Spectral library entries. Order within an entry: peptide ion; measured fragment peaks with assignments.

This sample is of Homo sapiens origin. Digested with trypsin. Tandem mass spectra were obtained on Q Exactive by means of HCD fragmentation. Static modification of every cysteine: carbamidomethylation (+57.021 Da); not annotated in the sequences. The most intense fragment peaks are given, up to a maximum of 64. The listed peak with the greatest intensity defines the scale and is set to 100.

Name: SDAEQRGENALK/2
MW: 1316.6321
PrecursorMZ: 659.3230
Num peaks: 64
101.071 20 immonium Q
110.072 10
117.607 5
129.066 5
129.102 69 y1-H2O
130.086 54 y1-NH3
147.113 99 y1
155.082 5
157.061 7
171.077 6
175.071 9 a2
186.087 5 internal NA
201.087 7 internal AE
203.066 17 b2
242.185 7 y2-H2O
260.197 40 y2
274.103 13 b3
331.234 12 y3
403.143 6 b4
428.700 5
445.277 14 y4
458.255 22 y8++
485.208 5 b9-H2O++
485.700 9 b9-NH3++
494.210 28 b9++
507.219 8
515.730 12
520.726 7 b10-H2O++
521.214 11 b10-NH3++
522.773 5 y9++
529.728 38 b10++
531.332 12
549.783 6 y10-NH3++
558.294 95 y10++
563.759 6
572.271 5
595.610 6
597.953 5
631.341 12 y6
642.400 6
650.316 16 precursor-H2O++
650.812 29 precursor-NH3++
656.309 6
677.321 8
687.301 10 b6
720.837 14
764.351 27
785.350 11
787.443 6 y7
837.888 26
856.391 15
873.370 26 b8
893.399 5
898.479 6 y8-NH3
915.502 7 y8
969.475 10
987.411 23 b9
1030.454 30 a10
1041.425 5 b10-NH3
1044.540 5 y9
1058.450 100 b10
1143.539 34 a11
1171.533 70 b11
1189.542 8
Assignment confidence: 99%

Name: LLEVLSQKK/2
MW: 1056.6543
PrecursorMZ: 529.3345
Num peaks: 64
74.061 12
84.045 12 immonium E-H2O
84.081 27 immonium K-NH3
86.061 3
86.097 100 immonium L/I
87.056 5
101.071 12 immonium Q
102.055 7 immonium E
104.053 8
110.072 10
118.087 4
120.081 24
129.102 42 y1-H2O
130.087 10 y1-NH3
136.076 12
143.118 3
147.113 18 y1
159.092 3
160.079 5
173.129 7 internal LS-CO
175.119 10
185.165 5
187.145 4
199.180 40 a2
201.124 6 internal LS
205.100 3
207.113 6
215.139 7 internal LE-CO
221.129 34
227.176 19 b2
229.118 3 internal EV
234.145 6
243.132 6 internal LE
249.124 7
272.173 4
275.208 3 y2
278.153 6
315.165 4
342.206 3
356.217 8 b3
407.244 7 y7-H2O++
416.249 3 y7++
472.289 4 y4-H2O
472.793 6 y8++
478.271 3
490.302 7 y4
500.284 5
524.270 4
592.312 24
603.384 13 y5
642.839 4
702.449 15 y6
703.464 3
711.414 9
712.384 5
733.359 6
739.378 10
813.485 6 y7-H2O
815.423 9
824.497 4
827.405 5
831.494 34 y7
928.456 5
944.593 5
Assignment confidence: 99%

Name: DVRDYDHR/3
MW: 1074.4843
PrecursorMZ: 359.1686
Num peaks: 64
84.045 12
84.081 98
86.097 80
88.040 16 a1
102.055 8
110.072 76 immonium H
112.087 18 immonium R-NH3
115.087 8
120.081 53
129.102 75
130.065 18
130.086 14
132.081 31
136.076 36 immonium Y
147.113 24
156.593 17 y2++
157.133 8
159.092 100
170.060 40
175.119 44 y1
187.108 24 a2
223.155 24
233.165 7
244.165 19
251.150 26
256.177 7
269.165 10
294.168 8 y2-H2O
296.843 7
307.120 10
310.497 10
312.178 52 y2
315.661 7
320.827 14 y7+++
324.145 12
341.018 11
347.192 9
347.523 15
353.194 54 b3-H2O
371.203 8 b3
376.232 8
380.713 10
395.216 7
400.207 9
400.266 14
400.704 9
407.709 8
416.712 6
427.201 8 y3
435.757 8
436.253 7
444.762 31
464.757 7
465.240 21
486.229 17 b4
510.279 7
537.324 17
550.229 10 internal RDYD
558.336 8
623.368 7
638.372 37
649.289 8 b5
689.355 10
751.458 14
Assignment confidence: 95%

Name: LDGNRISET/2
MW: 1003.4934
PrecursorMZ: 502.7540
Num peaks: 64
70.066 12
72.081 4
74.061 10 immonium T
84.045 5 immonium E-H2O
84.081 5
86.061 8
86.097 100 immonium L/I
86.266 2
99.047 2
102.055 10 y1-H2O
110.072 2
120.066 27 y1
129.102 7
143.081 3
143.118 2
147.113 3
157.133 4
167.055 4
171.076 4
175.119 4
183.113 14
189.087 5 internal SE-CO
201.123 21 a2
213.087 5
217.082 9 internal SE
229.118 17 b2
231.097 13 y2-H2O
299.061 9
318.131 3 y3-H2O
321.189 2
328.172 2 internal GNR
344.976 3
369.201 2
383.702 2
415.036 3
415.699 3
485.271 2
528.289 4 a5
538.272 2 b5-H2O
556.284 11 b5
605.327 2 y5
629.338 3
639.321 2
641.376 3 a6
641.827 9
657.331 9
669.366 5 b6
675.339 2
714.387 3
719.365 3 y6
728.410 2
738.393 4 b7-H2O
754.346 3
756.400 7 b7
758.378 4 y7-H2O
759.369 2 y7-NH3
772.357 6
776.388 46 y7
829.416 3
830.398 4
857.447 5 a8
873.404 5 y8-H2O
885.441 9 b8
891.416 37 y8
Assignment confidence: 99%